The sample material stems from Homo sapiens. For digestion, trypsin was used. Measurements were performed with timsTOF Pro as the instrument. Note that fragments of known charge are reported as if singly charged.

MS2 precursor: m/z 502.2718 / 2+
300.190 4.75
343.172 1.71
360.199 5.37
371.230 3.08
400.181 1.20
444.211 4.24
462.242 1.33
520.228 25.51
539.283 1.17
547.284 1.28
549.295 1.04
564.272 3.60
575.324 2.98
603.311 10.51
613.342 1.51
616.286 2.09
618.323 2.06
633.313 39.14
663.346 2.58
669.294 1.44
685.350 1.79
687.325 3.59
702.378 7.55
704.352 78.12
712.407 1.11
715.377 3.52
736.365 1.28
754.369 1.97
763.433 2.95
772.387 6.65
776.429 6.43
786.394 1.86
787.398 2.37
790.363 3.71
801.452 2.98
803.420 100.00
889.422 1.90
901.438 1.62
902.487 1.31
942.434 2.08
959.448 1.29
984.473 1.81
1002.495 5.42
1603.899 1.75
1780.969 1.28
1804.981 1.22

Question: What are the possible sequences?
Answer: TVVALC[Carbamidomethyl]GQR
P(correct): 99%
Not ruled out: none

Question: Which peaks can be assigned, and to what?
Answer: 360.199 is y_3; 520.228 is y_4; 633.313 is y_5; 704.352 is y_6; 803.420 is y_7; 902.487 is y_8; 300.190 is b_3; 371.230 is b_4; 343.172 is y_3-17; 616.286 is y_5-17; 687.325 is y_6-17; 786.394 is y_7-17

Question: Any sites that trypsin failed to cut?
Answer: None.

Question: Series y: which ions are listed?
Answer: y3, y4, y5, y6, y7 and y8.

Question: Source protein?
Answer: CD151 antigen (CD151, P48509), residues 187 to 195.